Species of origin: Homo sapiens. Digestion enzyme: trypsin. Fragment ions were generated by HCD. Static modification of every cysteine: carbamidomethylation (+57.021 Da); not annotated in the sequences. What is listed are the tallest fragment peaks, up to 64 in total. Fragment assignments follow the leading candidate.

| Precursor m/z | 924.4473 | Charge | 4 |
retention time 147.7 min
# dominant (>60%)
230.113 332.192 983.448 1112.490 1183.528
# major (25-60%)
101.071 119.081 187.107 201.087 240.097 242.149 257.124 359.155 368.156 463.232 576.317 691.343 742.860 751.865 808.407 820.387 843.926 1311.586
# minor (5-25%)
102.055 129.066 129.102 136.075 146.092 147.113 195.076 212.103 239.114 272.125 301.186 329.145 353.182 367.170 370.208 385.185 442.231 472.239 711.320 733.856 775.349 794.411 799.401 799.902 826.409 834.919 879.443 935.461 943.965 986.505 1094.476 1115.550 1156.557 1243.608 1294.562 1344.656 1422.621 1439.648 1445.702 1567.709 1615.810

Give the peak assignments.
imm(Q) (101.07), imm(E) (102.06), y1-H2O (129.10), imm(Y) (136.08), y1 (147.11), AE internal (201.09), b2-H2O (212.10), b2 (230.11), LQ internal (242.15), QQ internal (257.12), AAE internal (272.13), QAE internal (329.15), y3 (332.19), b3 (359.16), LQQ internal (370.21), QQQ internal (385.19), AELQ internal (442.23), y4 (463.23), b4 (472.24), y5 (576.32), y6 (691.34), y12-H2O²⁺ (711.32), b13-H2O²⁺ (742.86), b13²⁺ (751.87), y13-H2O²⁺ (775.35), b14-H2O²⁺ (799.40), b14-H2O²⁺ 13C (799.90), b14²⁺ (808.41), y7 (820.39), b15-H2O²⁺ (834.92), b15²⁺ (843.93), b16²⁺ (879.44), b17-NH3²⁺ (935.46), b17²⁺ (943.97), y8 (983.45), b8 (986.51), y9-H2O (1094.48), y9 (1112.49), b9 (1115.55), y10 (1183.53), b10 (1243.61), y11-NH3 (1294.56), y11 (1311.59), b11 (1344.66), y12-NH3 (1422.62), y12 (1439.65), b12 (1445.70), y13 (1567.71), b14 (1615.81)

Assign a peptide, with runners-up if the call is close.
TQELNMLREQTTGLAAELQQQQAEYEDLMGQK
Assignment confidence: 99%